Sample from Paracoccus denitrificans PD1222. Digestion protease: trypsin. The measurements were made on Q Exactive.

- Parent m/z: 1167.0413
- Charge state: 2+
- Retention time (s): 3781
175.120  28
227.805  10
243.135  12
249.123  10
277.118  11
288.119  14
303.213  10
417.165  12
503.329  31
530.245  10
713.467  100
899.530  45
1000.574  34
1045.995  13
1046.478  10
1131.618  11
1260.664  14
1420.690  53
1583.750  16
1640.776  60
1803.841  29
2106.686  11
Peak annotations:
m/z 175.120: y1
m/z 303.213: y2
m/z 503.329: y4
m/z 713.467: y6
m/z 899.530: y8
m/z 1000.574: y9
m/z 1131.618: y10
m/z 1260.664: y11
m/z 1420.690: y12
m/z 1583.750: y13
m/z 1640.776: y14
m/z 1803.841: y15
m/z 243.135: b2
m/z 530.245: b5
m/z 288.119: ETG internal
Proposed peptide: IETGEYGYC[+57.0215]EMTGEPISLKR
Probability: 99%
Error: -1.5 ppm
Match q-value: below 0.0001
Species: Paracoccus denitrificans
Neutral mass: 2332.068 Da